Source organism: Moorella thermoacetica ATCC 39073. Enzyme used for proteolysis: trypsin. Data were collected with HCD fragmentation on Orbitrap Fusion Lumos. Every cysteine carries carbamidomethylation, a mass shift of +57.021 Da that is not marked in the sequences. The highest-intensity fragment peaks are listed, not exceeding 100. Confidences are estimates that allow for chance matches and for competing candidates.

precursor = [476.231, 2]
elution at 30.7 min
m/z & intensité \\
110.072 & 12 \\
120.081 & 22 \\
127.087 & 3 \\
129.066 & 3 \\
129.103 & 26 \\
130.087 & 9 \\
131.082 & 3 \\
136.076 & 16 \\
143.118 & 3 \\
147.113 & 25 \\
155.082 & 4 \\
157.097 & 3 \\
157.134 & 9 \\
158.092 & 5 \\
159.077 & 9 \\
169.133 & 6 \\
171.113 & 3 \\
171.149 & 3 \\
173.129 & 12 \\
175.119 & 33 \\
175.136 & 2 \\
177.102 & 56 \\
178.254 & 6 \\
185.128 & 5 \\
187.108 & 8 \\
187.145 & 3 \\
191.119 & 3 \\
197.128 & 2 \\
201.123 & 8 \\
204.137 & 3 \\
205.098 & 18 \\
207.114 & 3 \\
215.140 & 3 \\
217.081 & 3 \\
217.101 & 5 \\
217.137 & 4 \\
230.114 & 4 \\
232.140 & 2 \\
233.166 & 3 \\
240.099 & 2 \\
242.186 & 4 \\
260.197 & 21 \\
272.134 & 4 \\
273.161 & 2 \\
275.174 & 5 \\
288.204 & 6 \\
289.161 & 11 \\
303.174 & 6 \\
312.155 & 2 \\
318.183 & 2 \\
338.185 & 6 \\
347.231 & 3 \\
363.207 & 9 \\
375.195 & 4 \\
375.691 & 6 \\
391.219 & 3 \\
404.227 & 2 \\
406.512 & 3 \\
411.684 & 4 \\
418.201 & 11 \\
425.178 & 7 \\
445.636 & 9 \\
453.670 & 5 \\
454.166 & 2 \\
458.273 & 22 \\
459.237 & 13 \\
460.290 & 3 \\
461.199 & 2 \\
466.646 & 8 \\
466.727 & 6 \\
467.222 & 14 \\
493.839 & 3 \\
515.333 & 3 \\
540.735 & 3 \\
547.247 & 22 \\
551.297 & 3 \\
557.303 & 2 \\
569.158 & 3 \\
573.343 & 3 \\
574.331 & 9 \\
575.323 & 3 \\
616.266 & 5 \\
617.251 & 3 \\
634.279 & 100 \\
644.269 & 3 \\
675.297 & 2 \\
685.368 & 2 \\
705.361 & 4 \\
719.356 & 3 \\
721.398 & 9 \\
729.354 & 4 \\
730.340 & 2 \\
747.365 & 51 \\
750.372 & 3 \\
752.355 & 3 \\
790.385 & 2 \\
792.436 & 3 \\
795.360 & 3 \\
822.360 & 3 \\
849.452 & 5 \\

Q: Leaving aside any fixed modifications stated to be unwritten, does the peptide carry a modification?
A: No, there is none to report.

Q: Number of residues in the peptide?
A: 8 amino acid residues.

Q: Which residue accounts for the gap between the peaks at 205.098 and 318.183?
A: The spacing of 113.085 matches leucine or isoleucine (L/I), whose residue mass is 113.084.

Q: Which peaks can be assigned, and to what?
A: 175.119 -> y1 +R | 289.161 -> y2 +N | 418.201 -> y3 +E | 547.247 -> y4 +E | 634.279 -> y5 +S | 747.365 -> y6 +L | 205.098 -> b2 +GF | 318.183 -> b3 +L | 158.092 -> y1-NH3 | 272.134 -> y2-NH3 | 616.266 -> y5-H2O | 617.251 -> y5-NH3 | 729.354 -> y6-H2O | 730.340 -> y6-NH3 | 177.102 -> a2 | 467.222 -> parent-H2O++ | 173.129 -> int(LS-CO) | 201.123 -> int(LS) | 217.081 -> int(SE) | 120.081 -> immonium F

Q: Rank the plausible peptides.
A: GFLSEENR
How sure: 99%
Other possibilities: n/a

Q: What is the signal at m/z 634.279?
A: At m/z 634.279: y5, corresponding to the last 5 residues (SEENR), charge 1+.

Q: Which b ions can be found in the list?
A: b2 and b3.

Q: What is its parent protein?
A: Endonuclease MutS2 (mutS2, Q2RHS6), residues 512 to 519; the same sequence is also encoded elsewhere (other genes: 1).

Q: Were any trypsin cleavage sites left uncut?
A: None present.